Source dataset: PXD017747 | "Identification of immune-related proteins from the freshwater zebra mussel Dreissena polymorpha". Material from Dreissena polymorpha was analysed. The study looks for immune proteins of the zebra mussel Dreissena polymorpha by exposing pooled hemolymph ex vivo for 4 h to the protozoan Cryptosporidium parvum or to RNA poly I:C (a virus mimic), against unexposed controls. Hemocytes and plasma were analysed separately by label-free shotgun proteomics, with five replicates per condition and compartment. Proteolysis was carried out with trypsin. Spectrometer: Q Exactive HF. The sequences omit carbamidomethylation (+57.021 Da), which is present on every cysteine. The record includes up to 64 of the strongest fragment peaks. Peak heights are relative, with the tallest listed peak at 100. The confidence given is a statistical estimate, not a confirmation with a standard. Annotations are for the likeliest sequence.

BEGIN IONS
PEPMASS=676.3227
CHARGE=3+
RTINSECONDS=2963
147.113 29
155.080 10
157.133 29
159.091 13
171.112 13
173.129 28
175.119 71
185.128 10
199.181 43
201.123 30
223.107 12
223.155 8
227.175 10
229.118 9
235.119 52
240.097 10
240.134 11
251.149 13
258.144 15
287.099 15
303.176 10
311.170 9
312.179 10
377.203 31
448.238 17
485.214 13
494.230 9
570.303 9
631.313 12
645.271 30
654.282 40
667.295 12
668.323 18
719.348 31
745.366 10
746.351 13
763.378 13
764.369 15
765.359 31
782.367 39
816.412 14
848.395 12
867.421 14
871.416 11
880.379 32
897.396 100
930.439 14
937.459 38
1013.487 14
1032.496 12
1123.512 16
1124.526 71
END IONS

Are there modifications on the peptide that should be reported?
None.

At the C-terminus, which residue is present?
Lysine [K].

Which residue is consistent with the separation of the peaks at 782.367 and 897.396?
The step is 115.029; aspartate (D) has residue mass 115.027 and matches it.

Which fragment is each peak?
147.113: y1
377.203: y3
448.238: y4
668.323: y6
782.367: y7
897.396: y8
485.214: b4
745.366: b6
816.412: b7
930.439: b8
258.144: y2-H2O
1013.487: b9-H2O
223.107: a2
287.099: int(DNG)

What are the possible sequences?
#1 YSPHLFANTVDNGYATEK (99%)

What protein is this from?
Adenosine deaminase (DPMN_046898, A0A9D4HYM2), residues 116 to 133.

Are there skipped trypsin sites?
Zero missed sites.